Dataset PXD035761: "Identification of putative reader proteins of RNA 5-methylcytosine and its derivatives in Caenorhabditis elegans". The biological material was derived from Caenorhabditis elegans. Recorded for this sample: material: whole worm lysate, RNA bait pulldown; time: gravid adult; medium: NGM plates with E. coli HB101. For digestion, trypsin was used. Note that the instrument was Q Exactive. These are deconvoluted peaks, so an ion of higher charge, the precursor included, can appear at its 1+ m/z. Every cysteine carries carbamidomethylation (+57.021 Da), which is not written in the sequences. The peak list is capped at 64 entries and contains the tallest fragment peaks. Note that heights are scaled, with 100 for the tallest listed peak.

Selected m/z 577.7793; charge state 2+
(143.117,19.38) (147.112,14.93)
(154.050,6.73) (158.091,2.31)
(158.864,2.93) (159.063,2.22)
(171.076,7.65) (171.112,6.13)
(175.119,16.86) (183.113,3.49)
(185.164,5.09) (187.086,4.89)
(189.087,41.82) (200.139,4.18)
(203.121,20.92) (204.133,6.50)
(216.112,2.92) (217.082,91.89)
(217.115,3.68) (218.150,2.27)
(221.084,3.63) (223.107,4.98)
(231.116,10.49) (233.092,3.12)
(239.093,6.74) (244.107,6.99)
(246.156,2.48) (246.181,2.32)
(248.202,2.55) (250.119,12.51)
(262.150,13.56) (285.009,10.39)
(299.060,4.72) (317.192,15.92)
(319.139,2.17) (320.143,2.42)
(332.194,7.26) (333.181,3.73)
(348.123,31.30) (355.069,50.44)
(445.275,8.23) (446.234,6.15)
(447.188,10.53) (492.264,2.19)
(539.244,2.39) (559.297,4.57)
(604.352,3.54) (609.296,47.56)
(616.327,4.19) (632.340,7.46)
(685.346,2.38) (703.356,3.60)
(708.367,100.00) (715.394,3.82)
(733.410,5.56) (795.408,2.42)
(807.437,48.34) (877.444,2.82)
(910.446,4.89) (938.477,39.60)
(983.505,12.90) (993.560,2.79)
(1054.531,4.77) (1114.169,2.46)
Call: SEMVVYEAAR (secure, 99%)
Modifications: none
Calculated monoisotopic mass: 1153.5438 Da
Error: +0.2 ppm
From protein: Probable coatomer subunit gamma (copg-1, Q22498)
Order not fixed by the main ion series: S1-E2
Fragment annotation:
m/z 175.119: y1
m/z 246.156: y2
m/z 317.192: y3
m/z 446.234: y4
m/z 609.296: y5
m/z 708.367: y6
m/z 807.437: y7
m/z 938.477: y8
m/z 217.082: b2
m/z 348.123: b3
m/z 447.188: b4
m/z 158.091: y1-NH3
m/z 189.087: a2
m/z 203.121: int. MV-CO
m/z 231.116: int. MV